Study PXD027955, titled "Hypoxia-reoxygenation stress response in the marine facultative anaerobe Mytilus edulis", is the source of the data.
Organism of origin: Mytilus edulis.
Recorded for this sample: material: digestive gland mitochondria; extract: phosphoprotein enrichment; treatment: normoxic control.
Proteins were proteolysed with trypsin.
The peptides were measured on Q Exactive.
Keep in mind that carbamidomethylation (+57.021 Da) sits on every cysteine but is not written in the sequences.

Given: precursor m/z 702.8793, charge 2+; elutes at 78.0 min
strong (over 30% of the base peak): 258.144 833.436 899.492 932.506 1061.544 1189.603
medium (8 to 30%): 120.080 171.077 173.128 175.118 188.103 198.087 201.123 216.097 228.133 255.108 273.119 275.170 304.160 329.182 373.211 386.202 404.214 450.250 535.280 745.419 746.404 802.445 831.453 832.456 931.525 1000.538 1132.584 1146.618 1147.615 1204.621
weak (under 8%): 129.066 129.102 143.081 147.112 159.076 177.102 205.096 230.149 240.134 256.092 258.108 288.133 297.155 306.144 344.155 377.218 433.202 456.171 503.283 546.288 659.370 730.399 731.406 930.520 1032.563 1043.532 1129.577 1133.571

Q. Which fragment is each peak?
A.
- y1 +R, 175.12
- y3 +TT, 377.22
- y5 +GT, 535.28
- y7 +PI, 745.42
- y7(2+), 373.21
- y8 +G, 802.45
- y9 +P, 899.49
- y9(2+), 450.25
- y10 +T, 1000.54
- y11 +F, 1147.62
- y12 +G, 1204.62
- y13(2+) +L, 659.37
- b2 +SL, 201.12
- b3 +G, 258.14
- b12, 1129.58
- b3-H2O, 240.13
- a2, 173.13
- a3, 230.15
- int(GFT-H2O), 288.13
- int(GFT), 306.14
- immonium F, 120.08

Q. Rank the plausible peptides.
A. SLGFTPGPIGTTTR (confidence 99%)

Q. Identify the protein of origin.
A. LEM domain-containing protein (MEDL_29971, A0A8S3S4I4), residues 98 to 111.

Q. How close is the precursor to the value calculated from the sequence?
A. Theoretical m/z = 702.8777, thus error = +2.3 ppm.

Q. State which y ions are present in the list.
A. y1, y3, y5, y7, y8, y9, y10, y11, y12 and y13.

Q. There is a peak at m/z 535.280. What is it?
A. Ion y5 is the peak at m/z 535.280: the last 5 residues (GTTTR), charge 1+.